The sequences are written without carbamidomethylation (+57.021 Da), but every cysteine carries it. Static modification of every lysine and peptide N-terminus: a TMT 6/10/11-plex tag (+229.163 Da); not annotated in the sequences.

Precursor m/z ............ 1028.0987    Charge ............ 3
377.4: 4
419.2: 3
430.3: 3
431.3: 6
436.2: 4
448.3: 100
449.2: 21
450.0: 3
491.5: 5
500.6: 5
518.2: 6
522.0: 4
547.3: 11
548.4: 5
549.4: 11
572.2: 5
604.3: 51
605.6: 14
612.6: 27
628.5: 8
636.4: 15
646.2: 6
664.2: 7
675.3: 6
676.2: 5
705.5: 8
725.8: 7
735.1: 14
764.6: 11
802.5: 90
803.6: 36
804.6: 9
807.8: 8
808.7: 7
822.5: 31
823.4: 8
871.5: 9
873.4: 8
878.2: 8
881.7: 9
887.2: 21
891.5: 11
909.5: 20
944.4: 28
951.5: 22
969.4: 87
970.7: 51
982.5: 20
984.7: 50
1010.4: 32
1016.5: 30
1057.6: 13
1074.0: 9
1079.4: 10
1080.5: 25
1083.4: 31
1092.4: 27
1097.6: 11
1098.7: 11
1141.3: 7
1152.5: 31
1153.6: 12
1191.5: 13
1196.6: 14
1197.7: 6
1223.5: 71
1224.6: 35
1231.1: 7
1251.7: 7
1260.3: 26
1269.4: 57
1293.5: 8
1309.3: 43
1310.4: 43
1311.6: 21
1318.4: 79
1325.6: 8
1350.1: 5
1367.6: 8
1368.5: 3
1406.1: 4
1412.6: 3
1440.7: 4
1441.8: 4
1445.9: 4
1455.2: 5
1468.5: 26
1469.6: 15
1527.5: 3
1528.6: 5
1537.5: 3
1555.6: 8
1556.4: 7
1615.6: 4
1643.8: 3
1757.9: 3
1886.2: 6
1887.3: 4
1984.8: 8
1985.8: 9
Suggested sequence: M(+15.99)GSDGESDQASGTSSDEVQS(+79.97)PTGVCLR - 98%
Mods: oxidation on M1 and phosphorylation on S20; Chemical formula: C114[13C]4H194N34[15N]O55PS2; Precursor mass error: -0.0 ppm; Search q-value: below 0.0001; Protein: Cyclin-dependent kinase 17 (CDK17, Q00537); Location: 103-129; Order not shown by the fragments: M1-D4, G5-S7, D8-Q9, C25-R27
Annotation: 430.3 y3-18, 431.3 y3-17, 436.2 y8-98^2, 448.3 y3, 449.2 y3 M+1, 547.3 y4, 548.4 y4 M+1, 549.4 y9^2, 604.3 y5, 636.4 b4, 675.3 b5-18, 705.5 y6, 725.8 b13-18^2, 735.1 b13^2, 764.6 y13^2, 802.5 y7, 803.6 y7 M+1, 807.8 y14^2, 871.5 y8-98, 881.7 y17-98^2, 887.2 y16^2, 909.5 b7, 951.5 y8-18, 969.4 y8, 984.7 b18-18^2, 1057.6 b19^2, 1079.4 y9-18 or y20-17^2, 1080.5 y9-17, 1092.4 b20-98^2, 1097.6 y9, 1098.7 y10-98, 1152.5 b9, 1153.6 b9 M+1, 1191.5 b22-98^2, 1196.6 y10, 1197.7 y10 M+1, 1223.5 b10, 1224.6 b10 M+1, 1231.1 b22-18^2, 1269.4 b24-98^2, 1293.5 b11-17, 1309.3 b24-18^2, 1318.4 b24^2, 1325.6 y11, 1367.6 b12, 1368.5 b12 M+1, 1440.7 y12, 1441.8 y12 M+1, 1468.5 b13, 1469.6 b13 M+1, 1527.5 y13, 1537.5 b14-18, 1555.6 b14, 1556.4 b14 M+1

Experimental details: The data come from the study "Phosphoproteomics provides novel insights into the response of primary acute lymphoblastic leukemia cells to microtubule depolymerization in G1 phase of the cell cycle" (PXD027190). The sample is from Homo sapiens. RIPA lysis, FASP trypsin/LysC digestion, TMT10-plex labelling, TiO2 and Fe-NTA phosphopeptide enrichment, basic pH RP fractionation into 18 super-fractions, nanoLC C18, Orbitrap Fusion Lumos SPS-MS3. Experimental condition: strain: ALL-5 primary acute lymphoblastic leukemia cells; material: cells (G1 phase, elutriated); health: acute lymphoblastic leukemia; medium: Iscove's Modified Dulbecco's Medium with supplements; extract: phosphopeptide enriched (TiO2 and Fe-NTA). Proteolysis: trypsin. MS/MS acquired on Orbitrap Fusion Lumos. Fragment masses are of low resolution, good to about 0.5 m/z.